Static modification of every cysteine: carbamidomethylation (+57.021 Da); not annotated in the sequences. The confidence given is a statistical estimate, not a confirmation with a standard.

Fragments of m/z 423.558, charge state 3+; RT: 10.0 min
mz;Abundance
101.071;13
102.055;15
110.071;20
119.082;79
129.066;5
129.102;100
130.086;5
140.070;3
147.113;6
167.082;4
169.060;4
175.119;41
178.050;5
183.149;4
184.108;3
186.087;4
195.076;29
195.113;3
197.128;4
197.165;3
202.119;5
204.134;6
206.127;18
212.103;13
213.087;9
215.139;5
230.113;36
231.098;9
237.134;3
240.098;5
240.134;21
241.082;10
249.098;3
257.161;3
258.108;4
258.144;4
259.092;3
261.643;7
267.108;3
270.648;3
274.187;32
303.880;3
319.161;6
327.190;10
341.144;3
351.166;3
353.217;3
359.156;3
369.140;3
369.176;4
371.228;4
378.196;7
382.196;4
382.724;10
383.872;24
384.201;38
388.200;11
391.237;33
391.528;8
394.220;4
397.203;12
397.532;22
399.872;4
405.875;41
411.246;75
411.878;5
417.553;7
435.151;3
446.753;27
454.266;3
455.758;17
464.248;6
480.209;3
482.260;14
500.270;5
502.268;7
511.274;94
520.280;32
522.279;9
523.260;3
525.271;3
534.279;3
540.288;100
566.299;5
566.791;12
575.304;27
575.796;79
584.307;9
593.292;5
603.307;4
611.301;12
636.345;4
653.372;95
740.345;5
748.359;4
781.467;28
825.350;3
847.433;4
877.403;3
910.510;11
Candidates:
#1 TQEEKLEHVR [very strong]
Modified residues: none | Bonds covered: 9 of 9 | Precursor neutral mass: 1267.652 Da
Ions assigned:
immonium Q	101.071
immonium E	102.055
immonium H	110.071
y1	175.119
a2	202.119
y3(2+)	206.127
b2-18	212.103
b2-17	213.087
b2	230.113
EE-28 internal	231.098
HV internal	237.134
QE-18 internal	240.098
EK-18 internal	240.134
EE-18 internal	241.082
EH-18 internal	249.098
y2-17	257.161
QE internal	258.108
EK internal	258.144
EE internal	259.092
y4-18(2+)	261.643
EH internal	267.108
y4(2+)	270.648
y2	274.187
y5(2+)	327.190
b3-18	341.144
EKL-18 internal	353.217
b3	359.156
EKL internal	371.228
y6-17(2+)	382.724
y6(2+)	391.237
y3-17	394.220
y3	411.246
precursor-18(3+)	417.553
y7-18(2+)	446.753
y7(2+)	455.758
EEKL internal	500.270
y8-18(2+)	511.274
y8(2+)	520.280
y4-18	522.279
y4-17	523.260
y4	540.288
y9-18(2+)	575.304
y9-17(2+)	575.796
y9(2+)	584.307
y5-17	636.345
y5	653.372
y6	781.467
y7	910.510

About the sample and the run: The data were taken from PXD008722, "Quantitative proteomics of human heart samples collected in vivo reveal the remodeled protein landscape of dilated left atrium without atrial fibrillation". Derived from Homo sapiens. Recorded for this sample: material: right atrium biopsy; clinical group: mitral valve regurgitation; fraction: 6. Peptides were produced with trypsin as the protease. Instrument: Q Exactive (fragmentation by HCD).